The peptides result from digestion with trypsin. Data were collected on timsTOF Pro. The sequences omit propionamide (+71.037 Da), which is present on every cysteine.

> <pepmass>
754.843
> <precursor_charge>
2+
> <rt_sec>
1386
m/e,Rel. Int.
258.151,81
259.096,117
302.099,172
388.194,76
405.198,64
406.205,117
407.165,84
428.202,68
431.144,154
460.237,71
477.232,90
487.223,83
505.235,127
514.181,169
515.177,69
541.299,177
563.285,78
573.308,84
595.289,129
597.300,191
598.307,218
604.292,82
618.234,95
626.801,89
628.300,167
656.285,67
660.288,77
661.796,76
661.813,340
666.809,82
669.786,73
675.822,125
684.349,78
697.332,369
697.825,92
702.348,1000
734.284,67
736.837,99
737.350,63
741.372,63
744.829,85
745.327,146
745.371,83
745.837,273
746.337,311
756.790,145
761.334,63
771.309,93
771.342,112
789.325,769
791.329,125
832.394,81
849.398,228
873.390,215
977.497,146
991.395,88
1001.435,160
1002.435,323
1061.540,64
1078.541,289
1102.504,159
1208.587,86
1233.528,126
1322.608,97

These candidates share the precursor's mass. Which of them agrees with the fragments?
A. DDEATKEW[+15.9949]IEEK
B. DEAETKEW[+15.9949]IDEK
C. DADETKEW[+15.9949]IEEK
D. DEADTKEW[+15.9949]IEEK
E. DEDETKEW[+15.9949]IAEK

C.

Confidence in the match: very likely
Peak identities: 302.099 is b3, 405.198 is y3, 431.144 is b4, 514.181 is b5-H2O, 573.308 is internal KEW[+15.9949]I, 595.289 is y9-H2O++, 604.292 is y9++, 660.288 is b6, 661.813 is y10++, 697.332 is y11++, 702.348 is y5-H2O, 745.837 is precursor-H2O++, 746.337 is precursor-NH3++, 761.334 is a7, 771.309 is b7-H2O, 789.325 is b7, 849.398 is y6, 977.497 is y7, 991.395 is b8, 1078.541 is y8, 1233.528 is b10, 1322.608 is y10